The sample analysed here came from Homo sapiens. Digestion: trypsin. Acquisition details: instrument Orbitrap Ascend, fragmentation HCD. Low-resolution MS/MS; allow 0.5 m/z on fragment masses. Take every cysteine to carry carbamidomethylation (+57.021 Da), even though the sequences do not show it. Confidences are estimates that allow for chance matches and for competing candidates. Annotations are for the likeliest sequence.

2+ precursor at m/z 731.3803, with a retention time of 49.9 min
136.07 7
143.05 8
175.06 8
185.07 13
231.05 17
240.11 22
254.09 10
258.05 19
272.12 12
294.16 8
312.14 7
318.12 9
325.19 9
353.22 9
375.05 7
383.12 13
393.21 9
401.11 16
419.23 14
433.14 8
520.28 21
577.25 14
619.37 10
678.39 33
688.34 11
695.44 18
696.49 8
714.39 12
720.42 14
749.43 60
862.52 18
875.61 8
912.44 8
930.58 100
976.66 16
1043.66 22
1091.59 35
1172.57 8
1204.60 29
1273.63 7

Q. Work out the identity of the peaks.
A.
ion	m/z
y(3)	433.14
y(4)	520.28
y(5)	619.37
y(6)	720.42
y(8)	930.58
y(9)	1043.66
y(10)	1172.57
y(11)	1273.63
b(4)	419.23
y(8)-H2O	912.44
b(3)-H2O	272.12
b(4)-H2O	401.11
immonium Y	136.07

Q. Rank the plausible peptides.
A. STTELPLTVSYDK[Label:13C(6)15N(2)], very high, 99%